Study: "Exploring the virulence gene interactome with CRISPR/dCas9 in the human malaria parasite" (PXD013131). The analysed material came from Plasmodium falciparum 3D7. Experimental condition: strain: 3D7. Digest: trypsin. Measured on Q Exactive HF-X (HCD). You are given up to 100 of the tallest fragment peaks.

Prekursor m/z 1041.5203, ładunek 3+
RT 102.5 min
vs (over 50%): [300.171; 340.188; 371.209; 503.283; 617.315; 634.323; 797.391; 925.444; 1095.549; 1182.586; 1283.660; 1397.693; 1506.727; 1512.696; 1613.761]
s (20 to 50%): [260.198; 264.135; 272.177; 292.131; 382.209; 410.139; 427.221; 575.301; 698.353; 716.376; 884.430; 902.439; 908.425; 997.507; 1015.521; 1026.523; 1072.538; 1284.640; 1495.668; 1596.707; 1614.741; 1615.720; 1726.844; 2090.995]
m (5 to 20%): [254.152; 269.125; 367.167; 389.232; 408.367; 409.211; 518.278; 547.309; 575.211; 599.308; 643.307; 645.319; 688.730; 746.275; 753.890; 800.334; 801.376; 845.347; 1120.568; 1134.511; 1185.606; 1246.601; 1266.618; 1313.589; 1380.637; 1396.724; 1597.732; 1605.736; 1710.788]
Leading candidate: IWAFGPETIGPNLLTDNTSGIQYMNEIK
Certainty: firm, 99%
Mods: none
Chemical formula: C141H216N34O44S
Calculated monoisotopic mass: 3121.5430 Da
Share of listed intensity explained: 64%
Backbone bonds with an ion: 19 of 27
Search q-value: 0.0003
Species: Plasmodium falciparum
Order not fixed by the main ion series: I1-W2, P6-T8, P11-N12, N17-T18, G20-I21, N25-E26, I27-K28
Marked peaks:
y2	260.198
int(QY-CO)	264.135
int(GPN)	269.125
a2	272.177
int(QY)	292.131
b2	300.171
b3	371.209
int(IGPN)	382.209
y4	503.283
b4	518.278
b5	575.301
y5	634.323
y6	797.391
b8-H2O	884.430
b8	902.439
y7-NH3	908.425
y7	925.444
b9-H2O	997.507
b9	1015.521
b10	1072.538
y9	1095.549
y10	1182.586
b12-NH3	1266.618
b12	1283.660
y12-NH3	1380.637
b13	1396.724
y12	1397.693
y13-NH3	1495.668
y13	1512.696
y14-NH3	1596.707
y14	1613.761
y15	1726.844
y19-NH3	2090.995